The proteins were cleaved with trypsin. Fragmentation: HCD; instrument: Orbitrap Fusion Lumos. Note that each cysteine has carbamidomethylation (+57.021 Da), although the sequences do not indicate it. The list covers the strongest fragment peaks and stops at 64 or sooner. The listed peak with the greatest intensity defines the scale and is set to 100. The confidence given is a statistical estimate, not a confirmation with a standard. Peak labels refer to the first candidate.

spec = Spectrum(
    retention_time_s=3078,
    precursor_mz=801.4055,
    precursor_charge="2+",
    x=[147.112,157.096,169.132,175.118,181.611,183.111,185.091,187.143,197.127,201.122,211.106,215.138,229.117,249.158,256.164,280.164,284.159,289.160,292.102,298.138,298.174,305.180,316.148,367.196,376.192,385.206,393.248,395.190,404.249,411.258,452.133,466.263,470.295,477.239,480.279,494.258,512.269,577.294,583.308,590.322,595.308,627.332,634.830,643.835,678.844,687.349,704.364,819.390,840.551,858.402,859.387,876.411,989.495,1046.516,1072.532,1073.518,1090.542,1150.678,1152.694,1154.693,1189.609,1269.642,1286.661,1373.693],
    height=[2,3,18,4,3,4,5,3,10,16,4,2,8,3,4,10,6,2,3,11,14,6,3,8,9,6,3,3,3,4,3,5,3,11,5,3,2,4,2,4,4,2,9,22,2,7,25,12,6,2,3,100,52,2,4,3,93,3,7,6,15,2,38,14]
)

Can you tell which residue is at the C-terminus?
R = arginine.

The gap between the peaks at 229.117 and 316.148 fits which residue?
Delta = 87.031; match: serine (S) (residue mass 87.032).

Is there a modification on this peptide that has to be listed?
No modifications to list.

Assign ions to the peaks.
y1 +R 175.118; y2 +N 289.160; y3 +S 376.192; y4 +T 477.239; y5 +L 590.322; y6 +N 704.364; y7 +D 819.390; y8 +G 876.411; y9 +L 989.495; y10 +T 1090.542; y11 +V 1189.609; y11(2+) 595.308; y12 +P 1286.661; y12(2+) 643.835; y13 +S 1373.693; y13(2+) 687.349; b2 +EV 229.117; b3 +S 316.148; b5 +PV 512.269; y8-H2O 858.402; y8-NH3 859.387; y10-H2O 1072.532; y10-NH3 1073.518; y12-NH3 1269.642; y12-H2O(2+) 634.830; b2-H2O 211.106; b3-H2O 298.138; b4-H2O 395.190; b5-H2O 494.258; a2 201.122; internal SP-CO 157.096; internal PV-CO 169.132; internal SP 185.091; internal TL-CO 187.143; internal PV 197.127; internal TL 215.138; internal PVT-H2O 280.164; internal VSP 284.159; internal PVT 298.174; internal SPVT 385.206; internal PVTL 411.258; internal PVTLGD 583.308

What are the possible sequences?
1. EVSPVTLGDNLTSNR | almost certain

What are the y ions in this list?
y1, y2, y3, y4, y5, y6, y7, y8, y9, y10, y11, y12 and y13.

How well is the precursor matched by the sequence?
Theory gives m/z 801.4101; the error is then -5.8 ppm.

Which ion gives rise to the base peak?
Ion: y8. m/z: 876.411. Corresponds to the last 8 residues (GDNLTSNR), charge 1+.